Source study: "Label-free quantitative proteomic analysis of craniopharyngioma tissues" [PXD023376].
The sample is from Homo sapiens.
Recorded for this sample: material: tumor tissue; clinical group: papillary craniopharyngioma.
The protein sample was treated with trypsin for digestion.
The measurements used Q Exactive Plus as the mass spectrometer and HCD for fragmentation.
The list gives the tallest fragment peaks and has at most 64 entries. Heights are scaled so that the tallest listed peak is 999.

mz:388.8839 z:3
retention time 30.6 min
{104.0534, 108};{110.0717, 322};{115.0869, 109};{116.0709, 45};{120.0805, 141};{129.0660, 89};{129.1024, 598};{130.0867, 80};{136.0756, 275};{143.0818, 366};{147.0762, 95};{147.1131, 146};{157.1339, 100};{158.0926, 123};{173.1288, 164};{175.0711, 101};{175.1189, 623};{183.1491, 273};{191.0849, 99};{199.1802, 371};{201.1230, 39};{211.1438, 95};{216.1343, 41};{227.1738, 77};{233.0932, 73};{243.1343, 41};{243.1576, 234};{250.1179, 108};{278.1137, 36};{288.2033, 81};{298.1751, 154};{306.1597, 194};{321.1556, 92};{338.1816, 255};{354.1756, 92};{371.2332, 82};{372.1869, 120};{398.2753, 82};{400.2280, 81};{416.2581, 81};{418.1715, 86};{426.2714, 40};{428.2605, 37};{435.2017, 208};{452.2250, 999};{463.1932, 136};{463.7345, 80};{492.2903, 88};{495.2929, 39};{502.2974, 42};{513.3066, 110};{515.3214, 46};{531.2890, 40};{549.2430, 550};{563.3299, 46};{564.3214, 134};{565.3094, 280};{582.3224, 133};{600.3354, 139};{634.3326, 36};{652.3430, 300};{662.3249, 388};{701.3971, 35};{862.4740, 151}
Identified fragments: immonium Y (136.0756); b3-H2O 2+ (143.0818); a2 (147.0762); y1-NH3 (158.0926); int IS-CO (173.1288); b2 (175.0711); y1 (175.1189); int PI-CO (183.1491); int IS (201.1230); int PI (211.1438); int SK (216.1343); int NY-CO (250.1179); int NY (278.1137); int PIS (298.1751); y2-NH3 (321.1556); y2 (338.1816); int SKPI (426.2714); y3-NH3 (435.2017); y3 (452.2250); b5-H2O (495.2929); b5 (513.3066); y4 (565.3094); b6-H2O (582.3224); b6 (600.3354); y5-H2O (634.3326); y5 (652.3430); y7 (862.4740)
Leading candidate: SSKPISINYR, very strong
Molecular formula: C51H85N15O16; Share of listed intensity explained: 51%; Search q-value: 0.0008; Source protein: Fibronectin (FN1, P02751); Position in protein: 1621-1630; Species: Homo sapiens; Order not fixed by the main ion series: P4-I5